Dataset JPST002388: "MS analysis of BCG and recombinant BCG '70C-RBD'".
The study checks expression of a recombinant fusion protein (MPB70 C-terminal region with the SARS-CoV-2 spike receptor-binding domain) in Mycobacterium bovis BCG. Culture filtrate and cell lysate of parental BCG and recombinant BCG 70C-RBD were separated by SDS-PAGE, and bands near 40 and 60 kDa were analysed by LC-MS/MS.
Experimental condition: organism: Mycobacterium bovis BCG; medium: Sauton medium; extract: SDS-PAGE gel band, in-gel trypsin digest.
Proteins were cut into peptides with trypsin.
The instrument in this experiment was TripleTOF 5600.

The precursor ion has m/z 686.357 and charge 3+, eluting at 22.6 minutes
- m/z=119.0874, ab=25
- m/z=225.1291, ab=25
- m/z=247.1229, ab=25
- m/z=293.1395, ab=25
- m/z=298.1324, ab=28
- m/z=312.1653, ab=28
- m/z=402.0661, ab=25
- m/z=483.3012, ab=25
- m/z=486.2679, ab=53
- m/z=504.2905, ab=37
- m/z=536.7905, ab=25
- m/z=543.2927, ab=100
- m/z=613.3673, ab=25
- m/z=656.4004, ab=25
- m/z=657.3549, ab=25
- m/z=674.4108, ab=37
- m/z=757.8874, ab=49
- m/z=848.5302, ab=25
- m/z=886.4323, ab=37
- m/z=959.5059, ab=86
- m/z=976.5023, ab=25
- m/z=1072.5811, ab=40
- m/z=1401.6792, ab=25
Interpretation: AISFRPTADLVDDIGPDVR (highly likely)
Modified residues: none; Calculated mass: 2056.0589 Da; Explained intensity: 55%; Order not shown by the fragments: A1-D9, P16-R19
Annotation: 486.2679: y4; 504.2905: int ISFR; 536.7905: b10(2+); 543.2927: y5; 757.8874: b14(2+); 886.4323: y8; 959.5059: b9; 1072.5811: b10; 1401.6792: b13